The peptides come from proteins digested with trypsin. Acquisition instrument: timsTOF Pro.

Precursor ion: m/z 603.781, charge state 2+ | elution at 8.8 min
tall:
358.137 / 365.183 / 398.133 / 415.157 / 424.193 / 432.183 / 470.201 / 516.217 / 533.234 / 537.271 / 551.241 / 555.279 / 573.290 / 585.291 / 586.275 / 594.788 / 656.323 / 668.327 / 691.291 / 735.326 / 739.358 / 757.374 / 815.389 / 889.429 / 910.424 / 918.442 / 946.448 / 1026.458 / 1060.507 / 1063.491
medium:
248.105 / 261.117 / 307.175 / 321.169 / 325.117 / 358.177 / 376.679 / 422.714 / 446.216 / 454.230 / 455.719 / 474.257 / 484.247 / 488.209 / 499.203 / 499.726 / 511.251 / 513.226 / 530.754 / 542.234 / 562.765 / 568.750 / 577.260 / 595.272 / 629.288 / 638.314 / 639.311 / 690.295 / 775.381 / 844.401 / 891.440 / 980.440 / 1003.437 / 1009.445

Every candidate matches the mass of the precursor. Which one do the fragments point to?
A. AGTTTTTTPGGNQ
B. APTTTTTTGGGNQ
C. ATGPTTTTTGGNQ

B, namely APTTTTTTGGGNQ. Looking at matched b and y ions, we get 4 for A, 9 for B and 5 for C.

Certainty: very strong
Marked peaks:
261.117 y(2)
358.137 y(4)-NH3
415.157 y(5)-NH3
432.183 y(5)
454.230 b(5)-H2O
533.234 y(6)
555.279 b(6)-H2O
573.290 b(6)
594.788 precursor-H2O^2
595.272 precursor-NH3^2
656.323 b(7)-H2O
735.326 y(8)
757.374 b(8)-H2O
775.381 b(8)
889.429 b(10)
946.448 b(11)
1060.507 b(12)